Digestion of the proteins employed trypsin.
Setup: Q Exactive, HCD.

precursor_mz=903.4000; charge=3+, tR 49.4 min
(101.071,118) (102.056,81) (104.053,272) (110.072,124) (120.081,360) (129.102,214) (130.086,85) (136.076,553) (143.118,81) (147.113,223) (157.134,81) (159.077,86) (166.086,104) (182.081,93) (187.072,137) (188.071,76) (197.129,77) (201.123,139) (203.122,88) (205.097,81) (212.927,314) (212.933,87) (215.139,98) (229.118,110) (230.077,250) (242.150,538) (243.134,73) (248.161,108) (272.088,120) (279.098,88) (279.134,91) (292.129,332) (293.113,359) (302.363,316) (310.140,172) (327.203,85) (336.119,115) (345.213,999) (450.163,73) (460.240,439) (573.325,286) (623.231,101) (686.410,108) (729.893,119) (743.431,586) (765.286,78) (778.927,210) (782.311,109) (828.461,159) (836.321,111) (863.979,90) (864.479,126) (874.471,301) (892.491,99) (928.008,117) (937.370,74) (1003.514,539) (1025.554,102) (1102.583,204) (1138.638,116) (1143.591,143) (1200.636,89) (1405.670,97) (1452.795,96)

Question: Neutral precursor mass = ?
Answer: 2707.178 Da, where the mass equals 3 times (m/z − 1.00728).

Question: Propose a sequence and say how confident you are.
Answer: DNYGFNAATGEYGDMVEMGILDPTK - high

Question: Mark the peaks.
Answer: 345.21 is y3, 743.43 is y7, 136.08 is imm Y, 1003.51 is y9, 460.24 is y4, 120.08 is imm F, 293.11 is int(EY), 874.47 is y8, 573.33 is y5, 104.05 is imm M, 230.08 is b2, 147.11 is y1, 129.10 is y1-18, 1102.58 is y10, 201.12 is int(VE-28), 187.07 is int(GE), 336.12 is int(YGD), 836.32 is b8-17, 229.12 is int(VE), 782.31 is b7, 686.41 is y6, 248.16 is y2, 1405.67 is y13, 159.08 is int(TG), 130.09 is y1-17, 327.20 is y3-18, 205.10 is int(GF), 102.06 is imm E, 765.29 is b7-17, 937.37 is b9-17, 450.16 is b4

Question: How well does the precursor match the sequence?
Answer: m/z (calc) = 903.4000; error = 0.0 ppm.